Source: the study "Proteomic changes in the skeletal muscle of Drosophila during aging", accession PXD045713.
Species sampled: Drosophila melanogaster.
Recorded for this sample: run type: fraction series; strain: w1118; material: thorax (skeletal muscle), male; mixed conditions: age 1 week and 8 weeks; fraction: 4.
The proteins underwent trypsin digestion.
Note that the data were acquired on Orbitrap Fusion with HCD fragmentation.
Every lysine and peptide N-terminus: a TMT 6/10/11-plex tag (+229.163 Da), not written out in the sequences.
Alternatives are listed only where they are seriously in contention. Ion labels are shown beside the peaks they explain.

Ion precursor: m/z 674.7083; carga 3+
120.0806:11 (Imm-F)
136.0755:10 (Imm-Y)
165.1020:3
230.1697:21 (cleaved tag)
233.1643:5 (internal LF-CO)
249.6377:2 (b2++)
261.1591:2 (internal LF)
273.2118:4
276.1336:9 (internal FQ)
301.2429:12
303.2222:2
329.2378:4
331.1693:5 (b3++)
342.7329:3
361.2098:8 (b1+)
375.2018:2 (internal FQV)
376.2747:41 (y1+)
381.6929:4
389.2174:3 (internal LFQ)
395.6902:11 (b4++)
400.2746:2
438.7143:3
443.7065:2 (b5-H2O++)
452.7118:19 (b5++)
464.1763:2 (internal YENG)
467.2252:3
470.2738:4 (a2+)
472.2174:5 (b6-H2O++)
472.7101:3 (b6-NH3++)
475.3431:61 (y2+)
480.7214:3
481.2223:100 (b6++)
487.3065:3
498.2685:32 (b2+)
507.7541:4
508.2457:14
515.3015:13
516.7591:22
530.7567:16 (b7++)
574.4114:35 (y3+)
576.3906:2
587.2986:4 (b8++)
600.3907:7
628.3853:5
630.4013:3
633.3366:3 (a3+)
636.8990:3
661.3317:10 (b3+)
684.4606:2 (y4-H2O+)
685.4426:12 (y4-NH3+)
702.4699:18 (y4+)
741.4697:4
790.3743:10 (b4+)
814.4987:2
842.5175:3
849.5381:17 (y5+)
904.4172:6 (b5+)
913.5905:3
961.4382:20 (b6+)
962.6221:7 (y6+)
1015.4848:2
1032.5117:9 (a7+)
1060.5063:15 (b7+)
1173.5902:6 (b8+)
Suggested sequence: MHYENGVLFQVVK
How sure: 90%
Modified residues: only the fixed ones
Elemental formula: C88[13C]8H150N20[15N]2O23S
Calculated monoisotopic mass: 2021.1174 Da
Error: -7.1 ppm
Intensity explained: 80%
Bonds covered: 12 of 12
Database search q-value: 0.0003
Protein: Glutathione S transferase E13, isoform A (GstE13, Q7JVI6)
Position in protein: 101-113
Organism: Drosophila melanogaster